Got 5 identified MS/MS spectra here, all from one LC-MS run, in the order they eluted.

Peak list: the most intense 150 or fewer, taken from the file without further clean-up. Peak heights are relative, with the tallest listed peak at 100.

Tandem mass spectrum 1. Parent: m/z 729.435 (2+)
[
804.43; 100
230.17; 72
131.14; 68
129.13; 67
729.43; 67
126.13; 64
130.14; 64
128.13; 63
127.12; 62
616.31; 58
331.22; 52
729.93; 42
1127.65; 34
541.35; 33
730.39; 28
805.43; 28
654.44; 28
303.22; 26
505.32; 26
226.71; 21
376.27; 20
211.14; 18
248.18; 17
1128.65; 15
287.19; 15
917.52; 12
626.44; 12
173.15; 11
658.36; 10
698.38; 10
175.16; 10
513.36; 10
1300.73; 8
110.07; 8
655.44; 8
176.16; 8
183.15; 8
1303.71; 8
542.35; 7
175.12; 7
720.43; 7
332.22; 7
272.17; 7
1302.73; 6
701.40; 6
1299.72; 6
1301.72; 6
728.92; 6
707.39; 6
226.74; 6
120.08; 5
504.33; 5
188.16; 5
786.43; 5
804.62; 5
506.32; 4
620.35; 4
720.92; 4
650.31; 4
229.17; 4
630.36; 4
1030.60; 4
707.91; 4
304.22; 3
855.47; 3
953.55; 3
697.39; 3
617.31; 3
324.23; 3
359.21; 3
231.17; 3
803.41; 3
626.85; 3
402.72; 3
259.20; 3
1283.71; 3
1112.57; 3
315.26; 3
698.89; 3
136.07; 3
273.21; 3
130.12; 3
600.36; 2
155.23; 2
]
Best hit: (tmt)-TPLIPSDEK(tmt) (prob. 99%)
Modifications: a TMT 6/10/11-plex tag on the N-terminus and a TMT 6/10/11-plex tag on K9 | Bonds covered: 7 of 8 | Stretches of unproven order: P5-S6
What each peak is:
376.27 → y_1
505.32 → y_2
620.35 → y_3
804.43 → y_5
402.72 → y_5++
917.52 → y_6
1030.60 → y_7
1127.65 → y_8
331.22 → b_1
541.35 → b_3
654.44 → b_4
953.55 → b_7
786.43 → y_5-H2O
303.22 → a_1
513.36 → a_3
626.44 → a_4
720.43 → p-H2O++
720.92 → p-NH3++
729.43 → p++
183.15 → int(PL-CO)
211.14 → int(PL)
324.23 → int(PLI)
230.17 → tag ion
126.13 → tag reporter
127.12 → tag reporter
128.13 → tag reporter
129.13 → tag reporter
130.14 → tag reporter
131.14 → tag reporter
231.17 → tag ion M+1
304.22 → a_1 M+1
332.22 → b_1 M+1
506.32 → y_2 M+1
542.35 → b_3 M+1
655.44 → b_4 M+1
729.93 → p++ M+1
805.43 → y_5 M+1
1128.65 → y_8 M+1

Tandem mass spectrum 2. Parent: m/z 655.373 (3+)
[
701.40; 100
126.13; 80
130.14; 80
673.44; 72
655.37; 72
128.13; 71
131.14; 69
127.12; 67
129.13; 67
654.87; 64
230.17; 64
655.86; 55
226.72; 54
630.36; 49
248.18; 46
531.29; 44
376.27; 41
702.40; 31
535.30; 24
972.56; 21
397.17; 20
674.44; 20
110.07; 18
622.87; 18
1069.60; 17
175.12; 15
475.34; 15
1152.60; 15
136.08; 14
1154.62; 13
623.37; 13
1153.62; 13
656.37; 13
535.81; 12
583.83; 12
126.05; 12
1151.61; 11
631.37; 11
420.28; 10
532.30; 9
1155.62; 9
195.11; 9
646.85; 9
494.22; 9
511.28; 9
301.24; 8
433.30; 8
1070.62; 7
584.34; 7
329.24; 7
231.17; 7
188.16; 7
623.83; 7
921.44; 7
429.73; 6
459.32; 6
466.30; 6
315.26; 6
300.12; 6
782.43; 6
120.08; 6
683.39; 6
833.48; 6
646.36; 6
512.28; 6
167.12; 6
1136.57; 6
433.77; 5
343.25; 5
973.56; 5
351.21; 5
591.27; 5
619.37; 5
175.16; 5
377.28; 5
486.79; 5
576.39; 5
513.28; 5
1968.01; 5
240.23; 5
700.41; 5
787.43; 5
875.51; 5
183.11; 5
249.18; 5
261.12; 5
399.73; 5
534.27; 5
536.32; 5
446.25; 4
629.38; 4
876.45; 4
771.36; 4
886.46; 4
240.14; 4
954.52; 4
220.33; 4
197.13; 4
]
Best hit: (tmt)-VSDVAPPPPSDPTVK(tmt) (prob. 99%)
Modifications: a TMT 6/10/11-plex tag on the N-terminus and a TMT 6/10/11-plex tag on K15 | Bonds covered: 11 of 14 | Stretches of unproven order: S2-D3, P9-D11
What each peak is:
376.27 → y_1
475.34 → y_2
576.39 → y_3
673.44 → y_4
972.56 → y_7
486.79 → y_7++
1069.60 → y_8
535.30 → y_8++
583.83 → y_9++
329.24 → b_1
531.29 → b_3
630.36 → b_4
701.40 → b_5
683.39 → b_5-H2O
301.24 → a_1
655.37 → p+++
167.12 → int(PP-CO)
195.11 → int(PP)
300.12 → int(PSD)
397.17 → int(PPSD)
494.22 → int(PPPSD)
591.27 → int(PPPPSD)
230.17 → tag ion
126.13 → tag reporter
127.12 → tag reporter
128.13 → tag reporter
129.13 → tag reporter
130.14 → tag reporter
131.14 → tag reporter
231.17 → tag ion M+1
377.28 → y_1 M+1
532.30 → b_3 M+1
535.81 → y_8++ M+1
536.32 → y_8++ M+2
584.34 → y_9++ M+1
631.37 → b_4 M+1
674.44 → y_4 M+1
702.40 → b_5 M+1
973.56 → y_7 M+1
1070.62 → y_8 M+1

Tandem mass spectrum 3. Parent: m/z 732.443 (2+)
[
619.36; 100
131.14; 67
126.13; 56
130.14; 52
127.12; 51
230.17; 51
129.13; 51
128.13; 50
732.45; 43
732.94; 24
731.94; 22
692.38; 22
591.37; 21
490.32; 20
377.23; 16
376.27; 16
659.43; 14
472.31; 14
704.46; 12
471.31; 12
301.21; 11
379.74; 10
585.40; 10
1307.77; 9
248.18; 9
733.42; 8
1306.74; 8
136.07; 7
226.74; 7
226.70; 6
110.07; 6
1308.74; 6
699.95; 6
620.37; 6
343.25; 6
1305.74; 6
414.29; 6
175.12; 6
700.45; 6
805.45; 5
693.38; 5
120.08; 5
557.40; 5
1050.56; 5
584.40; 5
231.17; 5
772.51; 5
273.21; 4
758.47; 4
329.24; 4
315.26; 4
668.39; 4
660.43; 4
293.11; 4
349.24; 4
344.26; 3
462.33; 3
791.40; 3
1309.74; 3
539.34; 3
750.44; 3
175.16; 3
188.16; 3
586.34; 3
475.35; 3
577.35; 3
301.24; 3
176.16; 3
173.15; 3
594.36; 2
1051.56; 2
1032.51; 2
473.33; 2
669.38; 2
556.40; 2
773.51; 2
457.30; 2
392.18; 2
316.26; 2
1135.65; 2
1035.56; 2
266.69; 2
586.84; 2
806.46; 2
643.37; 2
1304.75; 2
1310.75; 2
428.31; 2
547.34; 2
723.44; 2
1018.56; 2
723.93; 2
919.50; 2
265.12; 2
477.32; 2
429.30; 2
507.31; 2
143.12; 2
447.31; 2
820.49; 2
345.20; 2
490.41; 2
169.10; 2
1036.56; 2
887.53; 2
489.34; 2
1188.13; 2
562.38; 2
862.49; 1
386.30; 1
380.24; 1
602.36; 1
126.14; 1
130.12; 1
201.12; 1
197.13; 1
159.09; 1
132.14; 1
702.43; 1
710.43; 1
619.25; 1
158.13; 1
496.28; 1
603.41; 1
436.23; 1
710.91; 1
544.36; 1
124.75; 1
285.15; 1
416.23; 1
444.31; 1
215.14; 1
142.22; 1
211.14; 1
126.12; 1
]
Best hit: (tmt)-AIYDIPSVK(tmt) (prob. 99%)
Modifications: a TMT 6/10/11-plex tag on the N-terminus and a TMT 6/10/11-plex tag on K9 | Bonds covered: 8 of 8 | Stretches of unproven order: none
What each peak is:
376.27 → y_1
475.35 → y_2
562.38 → y_3
659.43 → y_4
772.51 → y_5
887.53 → y_6
301.21 → b_1
414.29 → b_2
577.35 → b_3
692.38 → b_4
805.45 → b_5
544.36 → y_3-H2O
273.21 → a_1
386.30 → a_2
723.44 → p-H2O++
723.93 → p-NH3++
732.45 → p++
136.07 → imm Y
230.17 → tag ion
126.12 → tag reporter
126.13 → tag reporter
127.12 → tag reporter
128.13 → tag reporter
129.13 → tag reporter
130.14 → tag reporter
131.14 → tag reporter
132.14 → tag reporter M+1
231.17 → tag ion M+1
660.43 → y_4 M+1
693.38 → b_4 M+1
732.94 → p++ M+1
773.51 → y_5 M+1
806.46 → b_5 M+1

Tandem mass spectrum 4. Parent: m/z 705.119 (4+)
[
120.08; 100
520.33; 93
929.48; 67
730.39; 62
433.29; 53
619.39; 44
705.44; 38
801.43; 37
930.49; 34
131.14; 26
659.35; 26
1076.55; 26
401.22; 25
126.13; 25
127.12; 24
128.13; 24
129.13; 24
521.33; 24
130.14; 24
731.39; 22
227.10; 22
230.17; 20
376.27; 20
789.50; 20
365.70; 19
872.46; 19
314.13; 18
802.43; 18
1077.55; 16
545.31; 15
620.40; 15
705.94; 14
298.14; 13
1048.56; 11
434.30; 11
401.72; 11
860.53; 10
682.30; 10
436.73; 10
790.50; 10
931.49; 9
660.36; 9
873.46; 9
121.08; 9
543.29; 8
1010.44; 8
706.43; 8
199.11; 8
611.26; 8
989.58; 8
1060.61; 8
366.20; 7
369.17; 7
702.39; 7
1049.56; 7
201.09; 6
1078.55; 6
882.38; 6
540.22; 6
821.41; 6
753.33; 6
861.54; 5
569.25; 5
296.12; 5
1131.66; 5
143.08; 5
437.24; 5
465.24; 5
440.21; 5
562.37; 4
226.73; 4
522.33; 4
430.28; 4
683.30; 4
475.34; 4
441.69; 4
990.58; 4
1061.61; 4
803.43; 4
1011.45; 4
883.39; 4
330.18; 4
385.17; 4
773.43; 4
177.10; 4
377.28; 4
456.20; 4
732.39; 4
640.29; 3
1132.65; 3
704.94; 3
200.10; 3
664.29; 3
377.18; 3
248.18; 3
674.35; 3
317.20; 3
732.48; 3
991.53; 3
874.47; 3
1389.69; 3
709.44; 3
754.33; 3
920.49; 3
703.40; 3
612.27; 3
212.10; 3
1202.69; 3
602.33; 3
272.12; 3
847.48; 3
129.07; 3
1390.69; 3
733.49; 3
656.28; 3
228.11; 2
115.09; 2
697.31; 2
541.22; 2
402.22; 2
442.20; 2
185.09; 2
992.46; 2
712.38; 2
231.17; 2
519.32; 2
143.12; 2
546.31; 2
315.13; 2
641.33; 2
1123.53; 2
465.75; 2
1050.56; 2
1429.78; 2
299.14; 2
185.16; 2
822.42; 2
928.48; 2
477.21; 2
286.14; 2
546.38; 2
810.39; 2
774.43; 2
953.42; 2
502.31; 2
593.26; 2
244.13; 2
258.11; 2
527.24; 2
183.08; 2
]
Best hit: (tmt)-SIDGGAAAGFPESPEAAAEAGLVSGK(tmt) (prob. 99%)
Modifications: a TMT 6/10/11-plex tag on the N-terminus and a TMT 6/10/11-plex tag on K26 | Bonds covered: 22 of 25 | Stretches of unproven order: P11-S13, P14-E15
What each peak is:
376.27 → y_1
433.29 → y_2
520.33 → y_3
619.39 → y_4
732.48 → y_5
789.50 → y_6
860.53 → y_7
989.58 → y_8
1060.61 → y_9
1131.66 → y_10
1202.69 → y_11
317.20 → b_1
430.28 → b_2
545.31 → b_3
602.33 → b_4
659.35 → b_5
730.39 → b_6
801.43 → b_7
872.46 → b_8
929.48 → b_9
1076.55 → b_10
1389.69 → b_13
502.31 → y_3-H2O
712.38 → b_6-H2O
702.39 → a_6
773.43 → a_7
1048.56 → a_10
115.09 → int(AA-CO)
129.07 → int(GA)
143.08 → int(AA)
183.08 → int(EA-H2O)
185.09 → int(SP)
199.11 → int(PE-CO)
200.10 → int(GAA)
201.09 → int(EA)
227.10 → int(PE)
244.13 → int(VSG)
258.11 → int(EAG)
272.12 → int(EAA)
286.14 → int(IDG)
296.12 → int(PES-H2O)
298.14 → int(PEA)
314.13 → int(PES)
369.17 → int(PEAA)
385.17 → int(SPEA)
440.21 → int(PEAAA)
540.22 → int(PESPE)
569.25 → int(PEAAAE)
611.26 → int(PESPEA)
120.08 → imm F
230.17 → tag ion
126.13 → tag reporter
127.12 → tag reporter
128.13 → tag reporter
129.13 → tag reporter
130.14 → tag reporter
131.14 → tag reporter
121.08 → imm F M+1
228.11 → int(PE) M+1
231.17 → tag ion M+1
299.14 → int(PEA) M+1
315.13 → int(PES) M+1
377.28 → y_1 M+1
434.30 → y_2 M+1
521.33 → y_3 M+1
522.33 → y_3 M+2
541.22 → int(PESPE) M+1
546.31 → b_3 M+1
612.27 → int(PESPEA) M+1
620.40 → y_4 M+1
660.36 → b_5 M+1
703.40 → a_6 M+1
731.39 → b_6 M+1
732.39 → b_6 M+2
733.49 → y_5 M+1
774.43 → a_7 M+1
790.50 → y_6 M+1
802.43 → b_7 M+1
803.43 → b_7 M+2
861.54 → y_7 M+1
873.46 → b_8 M+1
874.47 → b_8 M+2
930.49 → b_9 M+1
931.49 → b_9 M+2
990.58 → y_8 M+1
1049.56 → a_10 M+1
1050.56 → a_10 M+2
1061.61 → y_9 M+1
1077.55 → b_10 M+1
1078.55 → b_10 M+2
1132.65 → y_10 M+1
1390.69 → b_13 M+1

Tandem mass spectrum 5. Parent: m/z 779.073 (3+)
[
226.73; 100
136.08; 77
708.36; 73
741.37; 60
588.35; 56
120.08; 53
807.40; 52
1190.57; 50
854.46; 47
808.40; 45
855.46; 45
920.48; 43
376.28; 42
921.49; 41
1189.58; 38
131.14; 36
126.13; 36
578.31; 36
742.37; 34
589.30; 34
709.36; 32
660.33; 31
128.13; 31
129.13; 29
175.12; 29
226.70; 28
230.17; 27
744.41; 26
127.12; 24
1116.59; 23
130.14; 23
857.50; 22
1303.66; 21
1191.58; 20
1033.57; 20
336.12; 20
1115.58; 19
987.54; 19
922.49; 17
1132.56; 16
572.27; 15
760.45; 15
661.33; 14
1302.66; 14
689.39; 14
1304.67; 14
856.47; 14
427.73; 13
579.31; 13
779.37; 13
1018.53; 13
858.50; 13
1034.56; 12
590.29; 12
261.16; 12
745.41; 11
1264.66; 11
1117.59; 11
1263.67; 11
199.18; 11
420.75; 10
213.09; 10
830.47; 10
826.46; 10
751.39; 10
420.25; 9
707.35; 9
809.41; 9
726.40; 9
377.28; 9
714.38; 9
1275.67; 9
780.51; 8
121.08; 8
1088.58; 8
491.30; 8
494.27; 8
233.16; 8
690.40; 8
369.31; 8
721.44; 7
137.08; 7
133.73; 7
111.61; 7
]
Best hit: (tmt)-YGQYLYDGLIIFAPSTER (prob. 99%)
Modifications: a TMT 6/10/11-plex tag on the N-terminus | Bonds covered: 11 of 17 | Stretches of unproven order: Y1-Q3, Y6-D7, P14-E17
What each peak is:
175.12 → y_1
589.30 → y_5
660.33 → y_6
807.40 → y_7
920.48 → y_8
1033.57 → y_9
578.31 → b_3
741.37 → b_4
854.46 → b_5
1132.56 → b_7
1189.58 → b_8
1302.66 → b_9
572.27 → y_5-NH3
826.46 → a_5
336.12 → int(YDG)
120.08 → imm F
136.08 → imm Y
230.17 → tag ion
126.13 → tag reporter
127.12 → tag reporter
128.13 → tag reporter
129.13 → tag reporter
130.14 → tag reporter
131.14 → tag reporter
121.08 → imm F M+1
137.08 → imm Y M+1
579.31 → b_3 M+1
590.29 → y_5 M+1
661.33 → y_6 M+1
742.37 → b_4 M+1
808.40 → y_7 M+1
809.41 → y_7 M+2
855.46 → b_5 M+1
856.47 → b_5 M+2
921.49 → y_8 M+1
922.49 → y_8 M+2
1034.56 → y_9 M+1
1190.57 → b_8 M+1
1191.58 → b_8 M+2
1303.66 → b_9 M+1
1304.67 → b_9 M+2

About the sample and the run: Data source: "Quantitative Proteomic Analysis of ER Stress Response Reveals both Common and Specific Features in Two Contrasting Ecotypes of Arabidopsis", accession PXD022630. The sample comes from Arabidopsis thaliana. Recorded for this sample: material: whole seedlings. Digest: trypsin. For these measurements the instrument was Q Exactive and fragmentation was done by HCD.